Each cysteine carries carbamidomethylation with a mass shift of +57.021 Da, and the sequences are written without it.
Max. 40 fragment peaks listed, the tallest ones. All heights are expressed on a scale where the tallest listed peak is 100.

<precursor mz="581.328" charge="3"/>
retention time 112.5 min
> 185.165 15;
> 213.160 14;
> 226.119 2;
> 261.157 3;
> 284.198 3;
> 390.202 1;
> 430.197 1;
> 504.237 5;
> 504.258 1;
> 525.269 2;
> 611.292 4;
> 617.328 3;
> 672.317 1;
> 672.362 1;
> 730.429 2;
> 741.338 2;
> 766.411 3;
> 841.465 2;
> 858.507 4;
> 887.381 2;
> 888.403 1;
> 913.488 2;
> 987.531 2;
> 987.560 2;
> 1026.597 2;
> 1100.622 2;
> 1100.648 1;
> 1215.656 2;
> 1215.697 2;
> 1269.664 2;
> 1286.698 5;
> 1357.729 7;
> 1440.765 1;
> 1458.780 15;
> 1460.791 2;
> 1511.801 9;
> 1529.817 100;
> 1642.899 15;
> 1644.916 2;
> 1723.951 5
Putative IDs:
#1 VLATAADLEKLINENK, 99%
Formula: C76H132N20O26; Monoisotopic mass: 1740.9622 Da; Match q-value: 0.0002; Residues the ladder does not order: K10-L11, N15-K16
Peak assignments:
261.157: y2
390.202: y3
504.237: y4
617.328: y5
858.507: y7
987.560: y8
1100.622: y9
1215.656: y10
1286.698: y11
1357.729: y12
1458.780: y13
1529.817: y14
1642.899: y15
213.160: b2
284.198: b3
841.465: y7-NH3
1269.664: y11-NH3
1440.765: y13-H2O
1511.801: y14-H2O
185.165: a2

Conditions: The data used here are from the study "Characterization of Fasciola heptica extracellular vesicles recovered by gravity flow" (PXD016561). Origin (species): Fasciola hepatica. Sample conditions: material: extracellular vesicles from excretory-secretory products; time: adult stage, 5 h culture; extract: gravity flow dialysis isolation. The proteins underwent trypsin digestion.